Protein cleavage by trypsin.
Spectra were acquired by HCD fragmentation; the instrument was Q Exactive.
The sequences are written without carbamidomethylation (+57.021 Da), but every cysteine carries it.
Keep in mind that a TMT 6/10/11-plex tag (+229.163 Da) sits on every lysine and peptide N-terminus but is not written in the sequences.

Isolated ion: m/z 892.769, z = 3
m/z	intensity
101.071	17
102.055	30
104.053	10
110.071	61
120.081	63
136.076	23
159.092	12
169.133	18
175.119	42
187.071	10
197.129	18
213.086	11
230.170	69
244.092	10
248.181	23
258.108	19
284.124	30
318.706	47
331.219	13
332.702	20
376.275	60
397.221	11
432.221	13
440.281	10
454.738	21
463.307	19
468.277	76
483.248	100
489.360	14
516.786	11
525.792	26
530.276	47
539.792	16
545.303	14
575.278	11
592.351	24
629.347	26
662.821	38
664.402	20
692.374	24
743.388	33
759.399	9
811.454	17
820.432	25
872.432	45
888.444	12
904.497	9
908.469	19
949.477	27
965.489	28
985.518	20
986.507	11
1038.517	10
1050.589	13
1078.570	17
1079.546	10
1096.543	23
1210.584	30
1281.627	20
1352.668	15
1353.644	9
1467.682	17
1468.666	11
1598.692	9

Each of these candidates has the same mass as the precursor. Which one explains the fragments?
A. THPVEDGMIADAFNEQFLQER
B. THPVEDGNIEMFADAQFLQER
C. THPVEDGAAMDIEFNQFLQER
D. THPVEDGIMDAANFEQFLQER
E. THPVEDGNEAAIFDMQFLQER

Final answer: D, THPVEDGIMDAANFEQFLQER. b and y ions matched in the spectrum: 19 for A, 15 for B, 16 for C, 23 for D and 15 for E.

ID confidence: 99%
Fragment assignments: immonium Q (101.071), immonium E (102.055), immonium M (104.053), immonium H (110.071), immonium F (120.081), PV-CO internal (169.133), y1 (175.119), DA internal (187.071), PV internal (197.129), cleaved tag (230.170), EQ internal (258.108), b1 (331.219), b4++ (332.702), b5++ (397.221), y3 (432.221), a2 (440.281), b6++ (454.738), b2 (468.277), b7++ (483.248), b8++ (539.792), y4 (545.303), b10++ (662.821), b4 (664.402), y5 (692.374), y6 (820.432), b6 (908.469), y7 (949.477), b7 (965.489), b8 (1078.570), y8 (1096.543), y9 (1210.584), y10 (1281.627), y11 (1352.668), y12 (1467.682)